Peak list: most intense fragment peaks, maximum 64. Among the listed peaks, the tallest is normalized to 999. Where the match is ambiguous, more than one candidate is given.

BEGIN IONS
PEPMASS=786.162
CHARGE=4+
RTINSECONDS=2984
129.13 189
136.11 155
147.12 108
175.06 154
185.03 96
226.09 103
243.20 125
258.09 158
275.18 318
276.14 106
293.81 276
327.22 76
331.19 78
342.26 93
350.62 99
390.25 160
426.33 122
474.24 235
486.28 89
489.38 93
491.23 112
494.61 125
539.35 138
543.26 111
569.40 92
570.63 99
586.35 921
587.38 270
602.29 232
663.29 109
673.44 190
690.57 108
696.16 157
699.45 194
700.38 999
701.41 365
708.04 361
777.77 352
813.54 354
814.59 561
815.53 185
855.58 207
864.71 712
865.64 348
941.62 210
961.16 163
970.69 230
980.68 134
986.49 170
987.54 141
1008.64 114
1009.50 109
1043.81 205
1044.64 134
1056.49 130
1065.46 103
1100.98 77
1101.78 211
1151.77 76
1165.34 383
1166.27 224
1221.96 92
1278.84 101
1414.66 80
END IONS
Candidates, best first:
1. HHWSDAKKPVVLEVTPGGFDQINPVTNR | high
Modifications: none
Theoretical neutral mass: 3140.6156 Da
Share of listed intensity explained: 54%
Cleavages seen: 12 of 27
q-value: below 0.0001
Organism: Mus musculus
Neutral mass: 3140.619 Da
Order not fixed by the main ion series: W3-D5, A6-V14, P16-F19, T26-N27
Marked peaks: {"175.06": "y1", "275.18": "b2", "293.81": "y5^2+", "390.25": "y3", "489.38": "y4", "543.26": "b14^3+", "569.40": "y5-17", "586.35": "y5", "587.38": "y5 isotope", "663.29": "b5", "696.16": "b19^3+", "700.38": "y6", "701.41": "y6 isotope", "708.04": "y13^2+", "813.54": "y7", "855.58": "b15-18^2+", "864.71": "b15^2+", "941.62": "y8 or b17^2+", "961.16": "b18-18^2+", "1043.81": "b19^2+", "1056.49": "y9", "1100.98": "b20^2+", "1165.34": "b21^2+", "1221.96": "b22^2+", "1278.84": "b23^2+", "1414.66": "y13"}

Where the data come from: The sample under study is from Mus musculus. The sample: strain: TX1072 female embryonic stem cell line or derived clone; material: embryonic stem cell nuclear extract; extract: anti-FLAG immunoprecipitation, on-bead digest. The enzyme used for digestion was trypsin. Which instrument and fragmentation? Orbitrap Fusion and HCD. The fragment scans are low resolution (about ±0.5 m/z).